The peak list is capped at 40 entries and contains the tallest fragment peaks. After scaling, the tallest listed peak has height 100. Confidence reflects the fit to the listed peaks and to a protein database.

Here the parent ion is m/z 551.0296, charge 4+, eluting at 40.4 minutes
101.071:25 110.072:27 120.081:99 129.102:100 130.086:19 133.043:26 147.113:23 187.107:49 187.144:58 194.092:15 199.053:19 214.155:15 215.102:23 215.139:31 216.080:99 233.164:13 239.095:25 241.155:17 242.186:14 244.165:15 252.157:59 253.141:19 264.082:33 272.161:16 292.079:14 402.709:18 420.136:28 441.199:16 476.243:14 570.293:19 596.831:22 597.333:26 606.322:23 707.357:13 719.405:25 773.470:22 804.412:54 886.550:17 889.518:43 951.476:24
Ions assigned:
| m/z | ion |
|---|---|
| 147.113 | y1+ +K |
| 570.293 | y5+ |
| 707.357 | y6+ +H |
| 804.412 | y7+ +P |
| 402.709 | y7++ |
| 951.476 | y8+ +F |
| 476.243 | y8++ |
| 596.831 | y10++ +LK |
| 292.079 | b2+ +C[Carbamidomethyl]M |
| 420.136 | b3+ +Q |
| 129.102 | y1-H2O+ |
| 130.086 | y1-NH3+ |
| 133.043 | a1+ |
| 264.082 | a2+ |
| 101.071 | imm Q |
| 110.072 | imm H |
| 120.081 | imm F |
| 597.333 | y10++ isotope |
Call: C[Carbamidomethyl]MQLTDFILKFPHSAHQK, 90%
Molecular formula: C99H153N27O26S2 | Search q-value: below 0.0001 | Protein: Large ribosomal subunit protein eL14 (RPL14, P50914) | Stretches of unproven order: C1-M2, L4-I8, L9-K10, S14-Q17

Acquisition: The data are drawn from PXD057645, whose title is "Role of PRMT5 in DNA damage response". The origin of the sample is Homo sapiens. Recorded for this sample: treatment: untreated. Proteins were subjected to digestion with trypsin. Instrument: Orbitrap Exploris 240, HCD.